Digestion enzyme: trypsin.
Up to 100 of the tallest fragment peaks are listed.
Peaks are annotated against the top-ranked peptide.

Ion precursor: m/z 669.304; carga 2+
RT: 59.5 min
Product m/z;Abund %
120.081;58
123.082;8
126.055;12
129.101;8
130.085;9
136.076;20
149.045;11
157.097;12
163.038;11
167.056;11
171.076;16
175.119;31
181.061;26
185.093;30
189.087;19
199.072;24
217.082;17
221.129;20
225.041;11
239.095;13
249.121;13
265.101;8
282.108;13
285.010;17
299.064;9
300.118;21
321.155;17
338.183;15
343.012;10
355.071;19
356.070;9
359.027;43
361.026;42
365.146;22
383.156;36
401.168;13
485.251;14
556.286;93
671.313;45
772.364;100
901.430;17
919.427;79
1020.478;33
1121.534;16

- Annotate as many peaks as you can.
  175.119 (y1 +R), 338.183 (y2 +Y), 485.251 (y3 +F), 556.286 (y4 +A), 671.313 (y5 +D), 772.364 (y6 +T), 919.427 (y7 +F), 1020.478 (y8 +T), 1121.534 (y9 +T), 217.082 (b2 +ES), 321.155 (y2-NH3), 901.430 (y7-H2O), 199.072 (b2-H2O), 300.118 (b3-H2O), 401.168 (b4-H2O), 189.087 (a2), 221.129 (int(TF-CO)), 249.121 (int(TF)), 120.081 (imm(F)), 136.076 (imm(Y))

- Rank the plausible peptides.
  ESTTFTDAFYR
Probability: 99%

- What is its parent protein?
  Guanylate cyclase (PTSG_05045, F2U9D1, Salpingoeca rosetta), residues 773 to 783; the same sequence is also encoded elsewhere (other genes: 1).

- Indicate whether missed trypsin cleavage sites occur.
  Zero.